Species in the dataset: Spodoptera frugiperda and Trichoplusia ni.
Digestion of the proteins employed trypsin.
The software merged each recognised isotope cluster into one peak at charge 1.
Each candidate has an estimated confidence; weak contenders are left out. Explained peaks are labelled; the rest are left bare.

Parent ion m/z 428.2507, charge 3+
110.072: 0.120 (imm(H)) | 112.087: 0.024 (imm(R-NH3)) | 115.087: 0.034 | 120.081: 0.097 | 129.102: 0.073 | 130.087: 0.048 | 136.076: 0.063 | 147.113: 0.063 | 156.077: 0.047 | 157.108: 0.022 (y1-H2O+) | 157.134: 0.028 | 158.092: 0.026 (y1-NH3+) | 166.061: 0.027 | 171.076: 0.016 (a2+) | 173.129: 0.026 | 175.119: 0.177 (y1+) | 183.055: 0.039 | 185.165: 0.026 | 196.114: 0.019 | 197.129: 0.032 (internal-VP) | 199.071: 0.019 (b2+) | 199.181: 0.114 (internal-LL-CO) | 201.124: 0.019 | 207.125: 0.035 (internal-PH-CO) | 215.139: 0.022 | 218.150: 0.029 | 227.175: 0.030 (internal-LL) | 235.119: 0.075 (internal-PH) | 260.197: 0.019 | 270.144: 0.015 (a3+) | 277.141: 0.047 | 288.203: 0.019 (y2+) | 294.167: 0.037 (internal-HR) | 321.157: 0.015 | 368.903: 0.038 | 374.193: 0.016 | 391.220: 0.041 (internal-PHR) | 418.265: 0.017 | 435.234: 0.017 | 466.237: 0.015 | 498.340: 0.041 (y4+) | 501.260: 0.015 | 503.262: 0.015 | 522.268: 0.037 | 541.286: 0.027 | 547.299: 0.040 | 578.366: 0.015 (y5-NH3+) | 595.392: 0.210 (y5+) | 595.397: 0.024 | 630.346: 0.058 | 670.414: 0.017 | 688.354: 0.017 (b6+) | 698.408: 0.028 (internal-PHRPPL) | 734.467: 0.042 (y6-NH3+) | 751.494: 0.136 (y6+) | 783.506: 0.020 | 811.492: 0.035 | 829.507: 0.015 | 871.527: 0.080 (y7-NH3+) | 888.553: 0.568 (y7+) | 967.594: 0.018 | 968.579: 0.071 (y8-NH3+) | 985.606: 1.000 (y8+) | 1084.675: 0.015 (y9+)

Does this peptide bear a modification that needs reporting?
Yes, record cyclisation to pyroglutamate on the N-terminus.

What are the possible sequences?
[-17.0265]-QSVPHRPPLLR (confidence 0.99)

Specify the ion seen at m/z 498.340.
The peak at m/z 498.340 belongs to y4+, i.e. the last 4 residues (PLLR), charge 1+.

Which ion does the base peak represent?
m/z 985.606 is assigned as y8+, that is, the last 8 residues (PHRPPLLR), charge 1+.

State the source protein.
Cleavage and polyadenylation specificity factor subunit 1 isoform X1 (LOC118279119, A0A9R0DVK3, Spodoptera frugiperda), residues 759 to 769 (other genes whose proteins hold it: 1).

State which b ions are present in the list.
b2 and b6.